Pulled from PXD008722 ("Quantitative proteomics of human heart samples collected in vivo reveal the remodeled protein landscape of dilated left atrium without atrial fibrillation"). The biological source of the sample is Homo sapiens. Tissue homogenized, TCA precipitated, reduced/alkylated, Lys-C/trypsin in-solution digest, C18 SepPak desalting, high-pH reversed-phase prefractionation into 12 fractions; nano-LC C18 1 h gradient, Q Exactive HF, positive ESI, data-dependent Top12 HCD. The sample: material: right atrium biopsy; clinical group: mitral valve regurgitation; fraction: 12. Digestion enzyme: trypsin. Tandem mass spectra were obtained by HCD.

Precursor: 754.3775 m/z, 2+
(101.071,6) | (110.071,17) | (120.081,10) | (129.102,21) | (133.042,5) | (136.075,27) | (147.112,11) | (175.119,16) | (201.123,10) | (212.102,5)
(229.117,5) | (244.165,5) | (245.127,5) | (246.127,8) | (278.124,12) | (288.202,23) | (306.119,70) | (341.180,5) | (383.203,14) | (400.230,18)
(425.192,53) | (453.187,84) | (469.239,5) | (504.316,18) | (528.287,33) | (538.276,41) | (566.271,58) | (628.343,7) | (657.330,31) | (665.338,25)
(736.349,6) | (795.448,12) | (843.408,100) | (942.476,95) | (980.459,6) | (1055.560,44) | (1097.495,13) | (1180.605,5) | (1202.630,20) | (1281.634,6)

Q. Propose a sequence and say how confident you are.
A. [Gln->pyro-Glu]-QGHFIVWEGAPGAR
Confidence: 0.99

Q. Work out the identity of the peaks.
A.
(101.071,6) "Q immonium" | (110.071,17) "H immonium" | (120.081,10) "F immonium" | (129.102,21) "n/a" | (133.042,5) "n/a" | (136.075,27) "n/a" | (147.112,11) "n/a" | (175.119,16) "y1" | (201.123,10) "n/a" | (212.102,5) "n/a"
(229.117,5) "n/a" | (244.165,5) "n/a" | (245.127,5) "n/a" | (246.127,8) "n/a" | (278.124,12) "a3" | (288.202,23) "n/a" | (306.119,70) "b3" | (341.180,5) "n/a" | (383.203,14) "y4-NH3" | (400.230,18) "y4"
(425.192,53) "a4" | (453.187,84) "b4" | (469.239,5) "n/a" | (504.316,18) "n/a" | (528.287,33) "y6" | (538.276,41) "a5" | (566.271,58) "b5" | (628.343,7) "n/a" | (657.330,31) "y7" | (665.338,25) "b6"
(736.349,6) "n/a" | (795.448,12) "n/a" | (843.408,100) "y8" | (942.476,95) "y9" | (980.459,6) "b8" | (1055.560,44) "y10" | (1097.495,13) "n/a" | (1180.605,5) "n/a" | (1202.630,20) "y11" | (1281.634,6) "n/a"

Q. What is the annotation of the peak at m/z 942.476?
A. It is y9 at m/z 942.476: the last 9 residues (VWEGAPGAR), charge 1+.